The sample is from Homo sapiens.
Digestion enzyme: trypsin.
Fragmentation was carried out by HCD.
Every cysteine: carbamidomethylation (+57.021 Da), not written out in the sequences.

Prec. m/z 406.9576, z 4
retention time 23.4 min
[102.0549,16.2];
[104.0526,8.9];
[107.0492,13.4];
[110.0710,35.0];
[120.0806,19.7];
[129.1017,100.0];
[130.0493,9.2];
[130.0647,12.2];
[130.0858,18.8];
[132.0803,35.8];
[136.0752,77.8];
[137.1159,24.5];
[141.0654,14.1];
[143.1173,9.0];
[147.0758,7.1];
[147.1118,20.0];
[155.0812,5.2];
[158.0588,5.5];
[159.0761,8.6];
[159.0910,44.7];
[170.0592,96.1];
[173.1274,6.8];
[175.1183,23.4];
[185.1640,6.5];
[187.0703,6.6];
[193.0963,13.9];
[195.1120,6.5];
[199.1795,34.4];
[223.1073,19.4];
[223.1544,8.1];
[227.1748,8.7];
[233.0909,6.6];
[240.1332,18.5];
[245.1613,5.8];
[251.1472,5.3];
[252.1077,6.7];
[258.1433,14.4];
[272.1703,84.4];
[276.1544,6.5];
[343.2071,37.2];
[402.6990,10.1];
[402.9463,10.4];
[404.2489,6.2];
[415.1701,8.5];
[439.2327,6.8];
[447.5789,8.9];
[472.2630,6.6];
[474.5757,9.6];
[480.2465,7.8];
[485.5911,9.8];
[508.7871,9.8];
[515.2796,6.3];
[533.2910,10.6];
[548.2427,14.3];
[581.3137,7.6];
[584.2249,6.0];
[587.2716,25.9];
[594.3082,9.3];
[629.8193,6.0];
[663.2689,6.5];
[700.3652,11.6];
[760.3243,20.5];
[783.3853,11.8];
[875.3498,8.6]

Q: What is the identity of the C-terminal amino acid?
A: Lysine [K].

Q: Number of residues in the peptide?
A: A total of 12 residues.

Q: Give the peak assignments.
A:
ion	m/z
imm(E)	102.0549
imm(H)	110.0710
y1-H2O	129.1017
y1-NH3	130.0858
imm(Y)	136.0752
y1	147.1118
imm(W)	159.0910
y2-H2O	258.1433
y2	276.1544
precursor-NH3++++	402.6990
precursor-NH3++++ isotope	402.9463
y3	404.2489
YNH internal	415.1701
y11+++	480.2465
y4-H2O	515.2796
y4	533.2910
y9++	581.3137
b4-NH3	584.2249
y10-NH3++	629.8193
y6	783.3853

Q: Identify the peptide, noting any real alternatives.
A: WYNHIKSYEKEK (confidence 0.99)

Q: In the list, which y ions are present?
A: y1, y2, y3, y4, y6, y9 and y11.